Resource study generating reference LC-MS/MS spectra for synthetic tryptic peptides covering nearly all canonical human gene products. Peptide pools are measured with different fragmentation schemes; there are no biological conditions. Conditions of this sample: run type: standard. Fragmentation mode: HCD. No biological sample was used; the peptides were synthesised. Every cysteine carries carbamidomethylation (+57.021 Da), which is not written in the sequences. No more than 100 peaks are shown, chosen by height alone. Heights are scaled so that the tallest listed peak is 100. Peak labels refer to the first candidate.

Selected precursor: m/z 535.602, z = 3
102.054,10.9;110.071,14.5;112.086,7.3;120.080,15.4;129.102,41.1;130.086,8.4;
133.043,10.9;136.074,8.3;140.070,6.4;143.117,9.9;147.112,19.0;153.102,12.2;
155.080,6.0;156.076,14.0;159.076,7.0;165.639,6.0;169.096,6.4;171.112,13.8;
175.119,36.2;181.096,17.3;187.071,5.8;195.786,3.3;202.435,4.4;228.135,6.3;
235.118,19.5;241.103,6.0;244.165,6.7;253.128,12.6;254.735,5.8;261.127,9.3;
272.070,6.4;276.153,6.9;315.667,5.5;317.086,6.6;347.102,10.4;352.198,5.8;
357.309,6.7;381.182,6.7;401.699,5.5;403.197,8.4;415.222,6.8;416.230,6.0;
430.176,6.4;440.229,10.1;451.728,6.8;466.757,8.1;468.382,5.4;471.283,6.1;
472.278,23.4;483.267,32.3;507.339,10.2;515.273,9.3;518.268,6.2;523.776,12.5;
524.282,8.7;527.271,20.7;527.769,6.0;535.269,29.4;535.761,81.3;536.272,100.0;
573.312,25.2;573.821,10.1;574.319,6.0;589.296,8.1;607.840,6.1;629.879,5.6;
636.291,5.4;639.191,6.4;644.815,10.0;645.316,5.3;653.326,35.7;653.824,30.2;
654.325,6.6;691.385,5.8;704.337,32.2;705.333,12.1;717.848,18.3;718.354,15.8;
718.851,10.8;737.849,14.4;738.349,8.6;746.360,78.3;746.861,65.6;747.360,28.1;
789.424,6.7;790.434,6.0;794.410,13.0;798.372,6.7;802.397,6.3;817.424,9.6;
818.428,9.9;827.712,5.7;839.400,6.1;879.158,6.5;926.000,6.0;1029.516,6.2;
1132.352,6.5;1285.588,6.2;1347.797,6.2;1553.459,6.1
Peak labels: 175.119 (y1); 466.757 (y7++); 523.776 (y8++); 573.312 (y9++); 653.326 (y10++); 717.848 (y11++); 746.360 (y12++); 171.112 (b2); 802.397 (y6-NH3); 401.699 (y6-NH3++); 1029.516 (y8-NH3); 644.815 (y10-NH3++); 737.849 (y12-NH3++); 153.102 (b2-H2O); 143.117 (a2); 347.102 (int. GEC); 102.054 (immonium E); 110.071 (immonium H); 112.086 (immonium R-NH3); 133.043 (immonium C(cam)); 136.074 (immonium Y); 524.282 (y8++ M+1); 645.316 (y10-NH3++ M+1); 653.824 (y10++ M+1); 654.325 (y10++ M+2); 718.354 (y11++ M+1); 718.851 (y11++ M+2); 738.349 (y12-NH3++ M+1); 746.861 (y12++ M+1); 747.360 (y12++ M+2)
Best match: LGECVNLSHRYTR (high, 99%)
Molecular formula: C67H109N23O21S | Intensity explained: 39% | Precursor neutral mass: 1603.784 Da | Stretches of unproven order: L7-T12